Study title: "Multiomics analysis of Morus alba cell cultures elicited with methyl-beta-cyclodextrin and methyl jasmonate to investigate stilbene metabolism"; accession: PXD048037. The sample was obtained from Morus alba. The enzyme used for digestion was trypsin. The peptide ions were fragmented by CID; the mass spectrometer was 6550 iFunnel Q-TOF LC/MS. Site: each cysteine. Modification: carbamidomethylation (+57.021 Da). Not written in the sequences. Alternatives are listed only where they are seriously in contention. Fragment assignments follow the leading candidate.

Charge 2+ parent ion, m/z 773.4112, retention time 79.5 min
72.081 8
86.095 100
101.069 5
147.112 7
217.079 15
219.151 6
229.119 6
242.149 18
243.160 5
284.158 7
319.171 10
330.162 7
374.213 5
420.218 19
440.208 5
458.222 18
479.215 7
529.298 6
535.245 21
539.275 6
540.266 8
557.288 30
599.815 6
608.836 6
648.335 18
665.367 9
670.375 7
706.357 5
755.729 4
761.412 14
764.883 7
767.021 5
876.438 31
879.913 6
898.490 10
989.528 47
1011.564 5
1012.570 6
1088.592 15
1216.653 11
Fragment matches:
immonium L/I 86.095
y9 989.528
y8 876.438
b5 557.288
y5 535.245
y4 420.218
b4 458.222
int(IQ) 242.149
y6 648.335
b2 217.079
y10 1088.592
y7 761.412
y11 1216.653
y3 319.171
b8 898.490
y12++ 665.367
b5-NH3 540.266
immonium V 72.081
precursor-NH3++ 764.883
b6 670.375
b3 330.162
y11-H2O++ 599.815
y11++ 608.836
b5-H2O 539.275
b9 M+1 1012.570
a5 529.298
int(DI) 229.119
immonium Q 101.069
b4-H2O 440.208
b9 1011.564
Best hit: TDIQVLDLLDTGSR [confident, 99%]
Monoisotopic mass: 1544.8046 Da; Precursor mass error: +2.1 ppm; Matched intensity: 89%; Backbone bonds with an ion: 10 of 13; Source protein: UspA domain-containing protein (L484_023651, W9RS34); Order not fixed by the main ion series: T1-D2, G12-R14